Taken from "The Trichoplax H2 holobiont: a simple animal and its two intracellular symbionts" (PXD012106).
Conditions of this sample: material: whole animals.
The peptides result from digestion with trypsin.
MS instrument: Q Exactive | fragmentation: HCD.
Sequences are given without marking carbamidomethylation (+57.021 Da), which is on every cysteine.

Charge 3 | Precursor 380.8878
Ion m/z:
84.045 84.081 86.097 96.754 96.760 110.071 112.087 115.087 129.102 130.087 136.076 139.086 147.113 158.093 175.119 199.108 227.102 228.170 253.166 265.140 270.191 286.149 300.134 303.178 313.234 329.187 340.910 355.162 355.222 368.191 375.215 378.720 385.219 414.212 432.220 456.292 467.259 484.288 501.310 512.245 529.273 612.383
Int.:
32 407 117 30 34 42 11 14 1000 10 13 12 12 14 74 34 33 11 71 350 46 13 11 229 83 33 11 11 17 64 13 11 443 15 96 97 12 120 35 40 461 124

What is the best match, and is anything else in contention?
1. LRDVKPEQR [very high, 99%]

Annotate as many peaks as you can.
immonium E-H2O = 84.045, immonium K-NH3 = 84.081, immonium L/I = 86.097, immonium R-NH3 = 112.087, y1-NH3 = 158.093, y1 = 175.119, internal-PE-CO = 199.108, internal-PE = 227.102, internal-VK = 228.170, b2-NH3 = 253.166, y4++ = 265.140, b2 = 270.191, y2-NH3 = 286.149, y2 = 303.178, y5++ = 329.187, internal-PEQ = 355.162, b6++ = 355.222, b3-NH3 = 368.191, precursor-NH3+++ = 375.215, y6++ = 378.720, b3 = 385.219, y3-H2O = 414.212, y3 = 432.220, a4 = 456.292, b4-NH3 = 467.259, b4 = 484.288, y4-NH3 = 512.245, y4 = 529.273, b5 = 612.383